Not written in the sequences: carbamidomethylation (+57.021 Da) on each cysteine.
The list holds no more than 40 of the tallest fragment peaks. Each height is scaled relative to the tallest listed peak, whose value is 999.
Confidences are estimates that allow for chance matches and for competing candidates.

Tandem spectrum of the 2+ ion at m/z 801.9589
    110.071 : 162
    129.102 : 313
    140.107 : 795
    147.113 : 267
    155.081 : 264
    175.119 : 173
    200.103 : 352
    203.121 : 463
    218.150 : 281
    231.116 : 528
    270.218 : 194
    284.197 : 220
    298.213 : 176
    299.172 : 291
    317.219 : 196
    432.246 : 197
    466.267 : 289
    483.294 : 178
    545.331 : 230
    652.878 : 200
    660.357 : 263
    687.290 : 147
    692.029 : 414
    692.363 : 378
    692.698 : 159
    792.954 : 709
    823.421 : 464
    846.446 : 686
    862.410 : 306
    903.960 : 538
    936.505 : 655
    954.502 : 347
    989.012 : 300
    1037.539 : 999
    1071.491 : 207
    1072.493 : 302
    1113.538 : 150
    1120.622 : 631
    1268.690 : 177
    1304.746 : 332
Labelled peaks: 147.113 is y1 +K | 218.150 is y2 +A | 317.219 is y3 +V | 432.246 is y4 +D | 545.331 is y5 +I | 660.357 is y6 +D | 823.421 is y7 +Y | 936.505 is y8 +L | 1120.622 is y9 +K(+56.03) | 1304.746 is y10 +K(+56.03) | 652.878 is y10++ | 200.103 is b2 +QA | 299.172 is b3 +V | 483.294 is b4 +K(+56.03) | 129.102 is y1-H2O | 466.267 is b4-NH3 | 1268.690 is b10-H2O | 792.954 is parent-H2O++ | 270.218 is internal K(+56.03)L-CO | 284.197 is internal VK(+56.03) | 298.213 is internal K(+56.03)L
Interpretation: QAVK(+56.03)K(+56.03)LYDIDVAK
Conf.: probable, 90%
Chemical formula: C74H123N17O22 | Calculated monoisotopic mass: 1601.9029 Da | Error: +0.2 ppm | Bond coverage: 11 of 12 | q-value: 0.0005 | Source protein: Large ribosomal subunit protein uL23 (RPL23A, P62750) | Location: 111-123 | Stretches of unproven order: Q1-A2

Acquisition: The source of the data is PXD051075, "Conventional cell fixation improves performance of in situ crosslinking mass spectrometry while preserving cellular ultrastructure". Organisms in this study: Escherichia coli and Homo sapiens. Sample details: strain: A549; material: cells; treatment: 4% formaldehyde fixation; dose: 1 mM labeling reagent; time: 30 min labeling; medium: Ham's F-12K with 10% FBS. Digest: trypsin. Recorded with HCD fragmentation (instrument: Orbitrap Eclipse).